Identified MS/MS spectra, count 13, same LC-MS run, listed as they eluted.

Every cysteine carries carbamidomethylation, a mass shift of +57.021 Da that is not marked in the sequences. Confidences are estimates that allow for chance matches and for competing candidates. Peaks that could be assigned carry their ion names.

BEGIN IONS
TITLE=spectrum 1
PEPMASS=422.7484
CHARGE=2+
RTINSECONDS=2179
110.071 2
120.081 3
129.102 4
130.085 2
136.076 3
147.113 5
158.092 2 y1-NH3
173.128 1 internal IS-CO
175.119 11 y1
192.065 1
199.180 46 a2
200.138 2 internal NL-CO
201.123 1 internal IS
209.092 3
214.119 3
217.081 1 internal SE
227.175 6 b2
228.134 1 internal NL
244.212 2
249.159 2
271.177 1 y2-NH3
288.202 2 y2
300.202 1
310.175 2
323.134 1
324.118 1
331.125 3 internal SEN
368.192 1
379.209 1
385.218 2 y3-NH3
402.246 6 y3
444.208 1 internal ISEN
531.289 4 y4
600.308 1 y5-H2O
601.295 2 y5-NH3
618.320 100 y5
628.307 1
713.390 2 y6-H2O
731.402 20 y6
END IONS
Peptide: IISENLR
Confidence in the match: 99%
Elemental formula: C36H65N11O12 | Share of listed intensity explained: 85% | Source protein: UDP-glucose:glycoprotein glucosyltransferase, putative (EHI_015280, C4M0W6) | Protein positions: 274-280 | Precursor neutral mass: 843.482 Da

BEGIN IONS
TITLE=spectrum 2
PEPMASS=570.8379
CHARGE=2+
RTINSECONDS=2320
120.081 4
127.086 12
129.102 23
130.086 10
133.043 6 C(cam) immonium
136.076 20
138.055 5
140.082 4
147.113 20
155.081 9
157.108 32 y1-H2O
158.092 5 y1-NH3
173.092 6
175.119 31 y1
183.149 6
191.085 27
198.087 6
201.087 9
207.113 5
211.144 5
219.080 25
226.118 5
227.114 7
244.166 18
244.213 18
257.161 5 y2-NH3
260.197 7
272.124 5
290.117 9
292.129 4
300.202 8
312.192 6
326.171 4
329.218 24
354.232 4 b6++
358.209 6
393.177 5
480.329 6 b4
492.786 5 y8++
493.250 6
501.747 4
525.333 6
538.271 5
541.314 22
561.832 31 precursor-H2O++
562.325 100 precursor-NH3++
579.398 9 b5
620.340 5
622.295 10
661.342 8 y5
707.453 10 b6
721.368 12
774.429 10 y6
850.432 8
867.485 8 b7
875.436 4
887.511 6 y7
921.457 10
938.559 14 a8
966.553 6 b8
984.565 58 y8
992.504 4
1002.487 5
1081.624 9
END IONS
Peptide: RPLIVQCVR
Confidence in the match: 99%
Elemental formula: C49H89N17O12S | Share of listed intensity explained: 45% | Source protein: Dynamin-like protein (EHI_052740, C4M3R5) | Protein positions: 62-70 | Precursor neutral mass: 1139.661 Da

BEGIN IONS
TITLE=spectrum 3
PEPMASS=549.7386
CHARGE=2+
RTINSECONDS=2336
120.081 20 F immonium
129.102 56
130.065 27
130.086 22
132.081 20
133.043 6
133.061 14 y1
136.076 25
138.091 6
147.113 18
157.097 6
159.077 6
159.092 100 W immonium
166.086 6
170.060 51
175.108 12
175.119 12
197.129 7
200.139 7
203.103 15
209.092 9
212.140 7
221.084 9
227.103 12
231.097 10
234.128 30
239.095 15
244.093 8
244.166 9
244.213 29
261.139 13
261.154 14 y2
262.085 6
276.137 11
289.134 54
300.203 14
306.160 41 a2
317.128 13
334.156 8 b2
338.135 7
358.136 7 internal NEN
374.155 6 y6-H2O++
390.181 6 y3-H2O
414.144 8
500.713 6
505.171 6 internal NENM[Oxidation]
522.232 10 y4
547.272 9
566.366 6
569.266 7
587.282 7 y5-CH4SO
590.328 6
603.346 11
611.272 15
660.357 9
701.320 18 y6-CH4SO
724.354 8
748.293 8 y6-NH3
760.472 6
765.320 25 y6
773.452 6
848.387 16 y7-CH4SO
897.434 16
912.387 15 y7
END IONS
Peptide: WFNENM[Oxidation]KN
Confidence in the match: 99%
Elemental formula: C48H67N13O15S | Share of listed intensity explained: 32% | Source protein: Dipeptidyl-peptidase, putative (EHI_182720, C4LV53) | Protein positions: 662-669 | Precursor neutral mass: 1097.463 Da

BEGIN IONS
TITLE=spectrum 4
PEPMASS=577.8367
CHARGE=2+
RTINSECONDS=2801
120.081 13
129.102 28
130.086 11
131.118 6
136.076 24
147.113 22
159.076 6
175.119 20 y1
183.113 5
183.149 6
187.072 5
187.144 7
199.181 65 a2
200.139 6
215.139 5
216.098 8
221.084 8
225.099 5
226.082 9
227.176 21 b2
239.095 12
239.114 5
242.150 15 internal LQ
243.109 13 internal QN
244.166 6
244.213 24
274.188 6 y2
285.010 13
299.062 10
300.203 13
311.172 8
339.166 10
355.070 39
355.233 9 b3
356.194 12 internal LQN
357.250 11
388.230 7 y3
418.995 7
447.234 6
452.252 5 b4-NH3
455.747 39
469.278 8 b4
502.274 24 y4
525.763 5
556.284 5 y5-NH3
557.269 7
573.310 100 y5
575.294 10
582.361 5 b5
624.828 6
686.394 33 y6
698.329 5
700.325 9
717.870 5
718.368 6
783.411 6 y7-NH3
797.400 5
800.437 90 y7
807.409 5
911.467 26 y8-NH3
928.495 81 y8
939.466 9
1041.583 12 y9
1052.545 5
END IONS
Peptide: ILQNIANNVR
Confidence in the match: 99%
Elemental formula: C49H87N17O15 | Share of listed intensity explained: 55% | Source protein: Ras GTPase-activating protein, putative (EHI_105250, C4M129) | Protein positions: 255-264 | Precursor neutral mass: 1153.659 Da

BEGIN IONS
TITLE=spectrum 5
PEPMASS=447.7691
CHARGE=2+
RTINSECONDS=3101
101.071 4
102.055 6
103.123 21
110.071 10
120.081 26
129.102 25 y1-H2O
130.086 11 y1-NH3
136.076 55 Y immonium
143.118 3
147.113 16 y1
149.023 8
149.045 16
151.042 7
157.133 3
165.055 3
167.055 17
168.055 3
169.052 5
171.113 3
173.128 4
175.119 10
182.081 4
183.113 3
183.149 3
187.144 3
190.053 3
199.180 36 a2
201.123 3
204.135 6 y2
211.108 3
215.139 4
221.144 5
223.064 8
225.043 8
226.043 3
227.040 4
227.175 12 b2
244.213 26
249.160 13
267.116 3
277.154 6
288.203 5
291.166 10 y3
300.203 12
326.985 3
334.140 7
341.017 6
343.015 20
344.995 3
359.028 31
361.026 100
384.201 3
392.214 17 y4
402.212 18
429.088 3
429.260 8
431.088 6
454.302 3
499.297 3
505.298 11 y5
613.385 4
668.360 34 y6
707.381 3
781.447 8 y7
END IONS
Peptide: LLYLTSGK
Confidence in the match: 99%
Elemental formula: C42H71N9O12 | Share of listed intensity explained: 33% | Source protein: VPS9 domain-containing protein (EHI_163600, C4M3U1) | Protein positions: 106-113 | Precursor neutral mass: 893.524 Da

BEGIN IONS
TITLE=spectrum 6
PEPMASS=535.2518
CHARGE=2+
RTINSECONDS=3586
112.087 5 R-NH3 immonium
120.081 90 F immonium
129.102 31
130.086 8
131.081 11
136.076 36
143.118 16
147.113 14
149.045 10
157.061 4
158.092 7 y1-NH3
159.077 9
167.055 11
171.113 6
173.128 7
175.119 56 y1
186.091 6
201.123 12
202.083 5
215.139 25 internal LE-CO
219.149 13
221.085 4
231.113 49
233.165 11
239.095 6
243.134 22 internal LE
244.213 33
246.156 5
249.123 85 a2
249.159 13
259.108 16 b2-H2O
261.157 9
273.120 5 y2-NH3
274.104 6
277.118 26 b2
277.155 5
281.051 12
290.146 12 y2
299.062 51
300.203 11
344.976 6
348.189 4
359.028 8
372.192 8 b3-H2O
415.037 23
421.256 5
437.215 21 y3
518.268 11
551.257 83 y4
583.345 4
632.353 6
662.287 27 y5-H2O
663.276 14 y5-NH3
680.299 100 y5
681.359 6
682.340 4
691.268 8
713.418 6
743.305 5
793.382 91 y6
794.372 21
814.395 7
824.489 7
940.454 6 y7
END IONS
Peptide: EFLENFDR
Confidence in the match: 99%
Elemental formula: C48H68N12O16 | Share of listed intensity explained: 56% | Source protein: VWFA domain-containing protein (EHI_081290, C4M5B4) | Protein positions: 176-183 | Precursor neutral mass: 1068.489 Da

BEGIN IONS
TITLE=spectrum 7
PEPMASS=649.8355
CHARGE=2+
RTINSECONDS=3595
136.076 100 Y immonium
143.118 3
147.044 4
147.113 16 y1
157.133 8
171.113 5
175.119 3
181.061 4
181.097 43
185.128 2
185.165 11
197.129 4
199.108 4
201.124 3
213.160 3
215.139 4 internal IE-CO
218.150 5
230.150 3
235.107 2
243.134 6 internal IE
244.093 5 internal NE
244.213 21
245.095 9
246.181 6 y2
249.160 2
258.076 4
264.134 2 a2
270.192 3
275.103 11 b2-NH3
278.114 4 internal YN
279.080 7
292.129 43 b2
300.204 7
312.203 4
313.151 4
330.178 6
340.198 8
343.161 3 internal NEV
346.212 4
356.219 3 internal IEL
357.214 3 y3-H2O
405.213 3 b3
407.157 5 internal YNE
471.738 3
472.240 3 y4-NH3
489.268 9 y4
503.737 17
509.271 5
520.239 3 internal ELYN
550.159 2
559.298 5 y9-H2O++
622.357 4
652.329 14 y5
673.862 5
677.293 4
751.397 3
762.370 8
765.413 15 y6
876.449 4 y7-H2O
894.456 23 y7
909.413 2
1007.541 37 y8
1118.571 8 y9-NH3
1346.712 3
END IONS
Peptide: YQIELYNEVK
Confidence in the match: 99%
Elemental formula: C60H91N13O19 | Share of listed intensity explained: 58% | Source protein: phosphatidylinositol 3-kinase (EHI_095130, C4M4S6) | Protein positions: 766-775 | Precursor neutral mass: 1297.656 Da

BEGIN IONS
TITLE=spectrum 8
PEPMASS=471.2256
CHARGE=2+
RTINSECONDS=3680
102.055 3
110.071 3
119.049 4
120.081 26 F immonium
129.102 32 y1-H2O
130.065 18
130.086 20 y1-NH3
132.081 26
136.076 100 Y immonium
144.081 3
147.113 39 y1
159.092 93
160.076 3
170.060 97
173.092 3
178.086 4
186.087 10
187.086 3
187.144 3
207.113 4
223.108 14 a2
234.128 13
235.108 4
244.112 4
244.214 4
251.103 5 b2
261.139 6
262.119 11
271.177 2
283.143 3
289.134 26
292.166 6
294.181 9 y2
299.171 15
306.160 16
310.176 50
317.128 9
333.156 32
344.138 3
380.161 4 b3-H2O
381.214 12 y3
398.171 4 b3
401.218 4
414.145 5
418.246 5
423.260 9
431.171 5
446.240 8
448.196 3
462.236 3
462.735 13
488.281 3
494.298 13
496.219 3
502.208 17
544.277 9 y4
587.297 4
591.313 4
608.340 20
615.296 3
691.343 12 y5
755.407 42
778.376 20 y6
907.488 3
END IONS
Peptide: YSFYSFK
Confidence in the match: 99%
Elemental formula: C48H60N8O12 | Share of listed intensity explained: 32% | Source protein: very-long-chain (3R)-3-hydroxyacyl-CoA dehydratase (EHI_110570, C4LUA6) | Protein positions: 114-120 | Precursor neutral mass: 940.437 Da
Probably mixed in: WFNAIYK/2 at m/z 471.25, with y2 310.176, y3 423.260, b3 448.196, y4 494.298, y5 608.340, y6 755.407

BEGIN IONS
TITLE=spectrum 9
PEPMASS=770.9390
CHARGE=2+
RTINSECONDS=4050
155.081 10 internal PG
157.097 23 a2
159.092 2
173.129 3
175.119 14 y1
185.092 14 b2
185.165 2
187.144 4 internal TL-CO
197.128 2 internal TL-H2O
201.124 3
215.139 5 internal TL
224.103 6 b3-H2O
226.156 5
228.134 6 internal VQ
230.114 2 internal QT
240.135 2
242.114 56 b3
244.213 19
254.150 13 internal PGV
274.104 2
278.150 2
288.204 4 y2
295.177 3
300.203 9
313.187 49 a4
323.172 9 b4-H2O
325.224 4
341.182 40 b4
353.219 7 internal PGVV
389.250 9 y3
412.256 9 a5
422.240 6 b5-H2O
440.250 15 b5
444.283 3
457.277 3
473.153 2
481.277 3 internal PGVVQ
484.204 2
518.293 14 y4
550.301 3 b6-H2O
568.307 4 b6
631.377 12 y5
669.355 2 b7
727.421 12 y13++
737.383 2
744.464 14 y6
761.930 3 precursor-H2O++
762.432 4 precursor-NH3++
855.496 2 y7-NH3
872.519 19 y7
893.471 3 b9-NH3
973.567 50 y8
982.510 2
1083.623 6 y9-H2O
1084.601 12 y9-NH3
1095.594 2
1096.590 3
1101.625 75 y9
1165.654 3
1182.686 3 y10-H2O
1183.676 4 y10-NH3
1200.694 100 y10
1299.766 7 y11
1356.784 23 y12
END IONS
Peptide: SPGVVQTQLIETLR
Confidence in the match: 99%
Elemental formula: C67H117N19O22 | Share of listed intensity explained: 90% | Source protein: Importin, putative (EHI_001760, C4M5I7) | Protein positions: 93-106 | Precursor neutral mass: 1539.863 Da

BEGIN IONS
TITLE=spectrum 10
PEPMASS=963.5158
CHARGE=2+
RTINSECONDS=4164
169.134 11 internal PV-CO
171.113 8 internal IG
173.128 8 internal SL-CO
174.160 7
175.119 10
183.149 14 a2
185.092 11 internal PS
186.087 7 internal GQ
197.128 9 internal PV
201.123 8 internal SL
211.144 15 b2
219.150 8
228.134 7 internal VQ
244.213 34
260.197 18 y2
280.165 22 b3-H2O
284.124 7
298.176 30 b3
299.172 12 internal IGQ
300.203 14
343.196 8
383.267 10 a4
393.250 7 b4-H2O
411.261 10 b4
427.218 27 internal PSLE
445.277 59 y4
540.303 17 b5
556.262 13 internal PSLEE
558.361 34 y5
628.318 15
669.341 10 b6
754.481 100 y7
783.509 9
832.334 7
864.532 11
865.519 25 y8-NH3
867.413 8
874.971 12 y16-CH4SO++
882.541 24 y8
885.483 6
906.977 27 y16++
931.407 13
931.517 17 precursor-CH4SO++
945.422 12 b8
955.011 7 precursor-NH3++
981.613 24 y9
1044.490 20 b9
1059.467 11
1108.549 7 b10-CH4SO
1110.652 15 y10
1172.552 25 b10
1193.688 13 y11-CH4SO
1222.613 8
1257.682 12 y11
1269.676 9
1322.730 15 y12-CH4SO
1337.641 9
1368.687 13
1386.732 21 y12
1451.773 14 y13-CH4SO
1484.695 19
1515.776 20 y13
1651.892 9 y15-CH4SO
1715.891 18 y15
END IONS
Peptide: IPSLEEM[Oxidation]EVQPVIGQLK
Confidence in the match: 99%
Elemental formula: C85H144N20O28S | Share of listed intensity explained: 78% | Source protein: TLDc domain-containing protein (EHI_201280, C4M6Q7) | Protein positions: 212-228 | Precursor neutral mass: 1925.017 Da

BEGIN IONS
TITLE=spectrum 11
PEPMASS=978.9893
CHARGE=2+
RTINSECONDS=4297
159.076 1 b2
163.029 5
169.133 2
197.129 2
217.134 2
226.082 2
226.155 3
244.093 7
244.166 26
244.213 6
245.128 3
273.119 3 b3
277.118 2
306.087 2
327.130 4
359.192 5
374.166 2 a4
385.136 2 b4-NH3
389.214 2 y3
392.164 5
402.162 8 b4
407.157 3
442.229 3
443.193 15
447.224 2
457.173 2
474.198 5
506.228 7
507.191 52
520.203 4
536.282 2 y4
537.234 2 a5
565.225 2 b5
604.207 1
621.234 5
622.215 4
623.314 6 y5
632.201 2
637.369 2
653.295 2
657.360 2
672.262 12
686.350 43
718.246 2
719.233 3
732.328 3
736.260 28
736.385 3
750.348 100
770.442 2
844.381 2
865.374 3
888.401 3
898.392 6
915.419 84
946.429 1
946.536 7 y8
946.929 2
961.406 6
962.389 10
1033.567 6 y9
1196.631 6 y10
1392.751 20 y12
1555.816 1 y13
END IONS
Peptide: SANEYPVYSPIISFNQK
Confidence in the match: 90%
Elemental formula: C90H133N21O28 | Share of listed intensity explained: 12% | Source protein: AP5B1 C-terminal domain-containing protein (EHI_023480, C4LUQ7) | Protein positions: 215-231 | Precursor neutral mass: 1955.964 Da

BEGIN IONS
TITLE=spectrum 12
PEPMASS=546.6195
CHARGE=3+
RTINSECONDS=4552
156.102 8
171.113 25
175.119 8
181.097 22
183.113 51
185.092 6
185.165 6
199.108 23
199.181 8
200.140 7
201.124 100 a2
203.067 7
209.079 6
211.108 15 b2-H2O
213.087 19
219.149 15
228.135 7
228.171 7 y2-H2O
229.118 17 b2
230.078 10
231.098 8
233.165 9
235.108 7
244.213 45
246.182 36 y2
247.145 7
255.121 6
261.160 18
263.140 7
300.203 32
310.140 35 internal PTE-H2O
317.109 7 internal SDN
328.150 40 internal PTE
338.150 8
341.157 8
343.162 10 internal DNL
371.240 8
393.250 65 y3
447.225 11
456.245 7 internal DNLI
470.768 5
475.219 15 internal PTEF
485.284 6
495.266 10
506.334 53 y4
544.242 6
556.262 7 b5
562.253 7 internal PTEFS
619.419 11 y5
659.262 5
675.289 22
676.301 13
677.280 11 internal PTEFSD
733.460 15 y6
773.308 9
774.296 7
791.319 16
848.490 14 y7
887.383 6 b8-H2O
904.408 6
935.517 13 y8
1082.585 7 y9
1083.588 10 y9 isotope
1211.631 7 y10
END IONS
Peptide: EVPTEFSDNLIFVK
Confidence in the match: 99%
Elemental formula: C76H116N16O24 | Share of listed intensity explained: 50% | Source protein: Enhancer binding protein-2, putative (EHI_182670, C4LV48) | Protein positions: 129-142 | Precursor neutral mass: 1636.837 Da

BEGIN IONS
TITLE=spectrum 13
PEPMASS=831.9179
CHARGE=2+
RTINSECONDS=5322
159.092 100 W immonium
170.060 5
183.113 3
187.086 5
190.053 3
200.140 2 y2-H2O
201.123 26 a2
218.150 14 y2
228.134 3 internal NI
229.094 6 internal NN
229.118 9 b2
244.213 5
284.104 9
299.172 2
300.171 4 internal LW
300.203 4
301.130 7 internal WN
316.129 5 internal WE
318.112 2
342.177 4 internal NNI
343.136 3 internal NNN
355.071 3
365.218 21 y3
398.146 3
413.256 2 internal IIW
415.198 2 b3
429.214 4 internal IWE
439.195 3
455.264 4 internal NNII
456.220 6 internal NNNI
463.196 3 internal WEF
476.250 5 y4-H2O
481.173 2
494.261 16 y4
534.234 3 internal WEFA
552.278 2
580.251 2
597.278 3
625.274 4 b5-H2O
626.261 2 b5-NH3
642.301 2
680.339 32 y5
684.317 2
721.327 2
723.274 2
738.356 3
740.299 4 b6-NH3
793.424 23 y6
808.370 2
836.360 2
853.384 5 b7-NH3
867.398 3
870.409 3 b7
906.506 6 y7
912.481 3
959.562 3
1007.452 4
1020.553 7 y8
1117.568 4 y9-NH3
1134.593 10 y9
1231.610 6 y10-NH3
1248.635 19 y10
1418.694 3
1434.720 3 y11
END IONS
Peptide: DLWNNNIIWEFAK
Confidence in the match: 99%
Elemental formula: C79H111N19O21 | Share of listed intensity explained: 81% | Source protein: Oxysterol binding protein, putative (EHI_023470, C4LUQ6) | Protein positions: 47-59 | Precursor neutral mass: 1661.821 Da

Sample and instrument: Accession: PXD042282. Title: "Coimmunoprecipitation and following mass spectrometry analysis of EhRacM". The material is from Entamoeba histolytica HM-1:IMSS. Conditions of this sample: strain: HM-1:IMSS; material: trophozoites; genotype: HA-EhRacM overexpression; treatment: DSP crosslinking; medium: BIS medium; extract: anti-HA co-immunoprecipitation eluate. The protease used was trypsin. Recorded on Orbitrap Fusion Lumos.